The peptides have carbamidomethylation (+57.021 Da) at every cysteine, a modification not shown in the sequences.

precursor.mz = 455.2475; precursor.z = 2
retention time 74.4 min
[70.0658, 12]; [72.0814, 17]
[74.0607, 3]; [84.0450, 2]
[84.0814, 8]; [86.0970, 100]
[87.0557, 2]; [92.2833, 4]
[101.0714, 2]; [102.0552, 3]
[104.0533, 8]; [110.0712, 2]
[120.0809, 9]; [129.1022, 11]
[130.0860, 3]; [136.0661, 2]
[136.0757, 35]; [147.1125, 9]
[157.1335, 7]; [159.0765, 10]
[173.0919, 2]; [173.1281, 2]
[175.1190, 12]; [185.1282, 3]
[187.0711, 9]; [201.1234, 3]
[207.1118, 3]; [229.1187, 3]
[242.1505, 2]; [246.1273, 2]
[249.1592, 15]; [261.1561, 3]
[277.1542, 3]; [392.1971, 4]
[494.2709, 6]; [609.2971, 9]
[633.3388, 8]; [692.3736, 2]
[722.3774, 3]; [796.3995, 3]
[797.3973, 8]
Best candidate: IYIQMNK
Confidence: very likely
Other candidates: none found
Theoretical neutral mass: 908.4790 Da | Intensity explained: 62% | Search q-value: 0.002 | Neutral mass: 908.480 Da | Order taken from the database: I3-Q4
Peak labels: imm. Q-17 84.0450 | imm. K-17 84.0814 | imm. L/I 86.0970 | imm. N 87.0557 | imm. Q 101.0714 | imm. M 104.0533 | y1-18 129.1022 | y1-17 130.0860 | imm. Y 136.0757 | y1 147.1125 | int(IQ) 242.1505 | a2 249.1592 | y2 261.1561 | b2 277.1542 | y3 392.1971 | y5 633.3388 | y6 796.3995

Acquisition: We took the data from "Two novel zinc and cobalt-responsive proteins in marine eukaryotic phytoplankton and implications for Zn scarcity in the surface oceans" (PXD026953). Sample conditions: organism: Thalassiosira pseudonana; strain: CCMP1335; material: whole cells; treatment: zinc added (no cobalt); time: log phase; medium: EDTA-buffered trace metal seawater medium. For digestion, trypsin was used. Run on Q Exactive.